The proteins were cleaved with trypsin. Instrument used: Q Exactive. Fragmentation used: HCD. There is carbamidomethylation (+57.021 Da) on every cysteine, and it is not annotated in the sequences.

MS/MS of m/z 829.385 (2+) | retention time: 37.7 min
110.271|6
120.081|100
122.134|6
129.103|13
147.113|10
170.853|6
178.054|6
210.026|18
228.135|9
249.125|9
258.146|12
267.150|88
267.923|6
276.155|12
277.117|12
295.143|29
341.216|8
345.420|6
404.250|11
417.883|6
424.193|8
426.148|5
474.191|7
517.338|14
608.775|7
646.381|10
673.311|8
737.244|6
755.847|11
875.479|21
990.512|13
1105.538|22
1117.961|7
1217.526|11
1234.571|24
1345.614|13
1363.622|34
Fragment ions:
* 147.11 = y1+
* 276.16 = y2+
* 404.25 = y3+
* 517.34 = y4+
* 646.38 = y5+
* 875.48 = y7+
* 990.51 = y8+
* 1105.54 = y9+
* 1234.57 = y10+
* 1363.62 = y11+
* 755.85 = y12++
* 295.14 = b2+
* 424.19 = b3+
* 129.10 = y1-H2O+
* 258.15 = y2-H2O+
* 1345.61 = y11-H2O+
* 673.31 = y11-H2O++
* 267.15 = a2+
* 249.13 = FE-CO internal
* 277.12 = FE internal
* 120.08 = imm. F
Plausible peptides:
1. FFEEDDTQELKEK, confident, 99%
PTMs: none; Calculated monoisotopic mass: 1656.7519 Da; Share of listed intensity explained: 80%; Backbone bonds with an ion: 11 of 12; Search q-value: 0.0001; Order not shown by the fragments: T7-Q8